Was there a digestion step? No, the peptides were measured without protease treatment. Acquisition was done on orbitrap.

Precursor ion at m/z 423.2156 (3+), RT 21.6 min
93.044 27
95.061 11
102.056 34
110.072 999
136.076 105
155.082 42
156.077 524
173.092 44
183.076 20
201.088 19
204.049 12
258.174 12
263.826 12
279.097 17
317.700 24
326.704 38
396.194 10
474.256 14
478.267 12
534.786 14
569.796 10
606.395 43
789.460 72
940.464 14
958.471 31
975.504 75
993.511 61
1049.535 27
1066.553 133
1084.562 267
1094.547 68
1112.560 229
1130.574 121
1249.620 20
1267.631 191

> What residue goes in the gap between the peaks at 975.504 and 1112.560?
The match is histidine (H): gap 137.056, residue mass 137.059.

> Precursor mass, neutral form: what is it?
Taking the proton mass 1.00728 off the m/z and then multiplying by 3 gives 1266.625 Da.

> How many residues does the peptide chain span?
10 residues long.

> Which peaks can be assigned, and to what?
y1 +H at 156.077, y6 at 789.460, y9²⁺ +AYD at 569.796, b2 +EA at 201.088, b6²⁺ at 396.194, b8 +LA at 975.504, b9 +H at 1112.560, y8-H2O at 1049.535, b2-H2O at 183.076, b8-NH3 at 958.471, b9-H2O at 1094.547, a1 at 102.056, a2 at 173.092, a9 at 1084.562, prec at 1267.631, int YD at 279.097, imm H at 110.072, imm Y at 136.076

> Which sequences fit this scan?
EAYDRRLAHH (99%)

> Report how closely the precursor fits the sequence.
+2.5 ppm, based on a calculated m/z of 423.2145.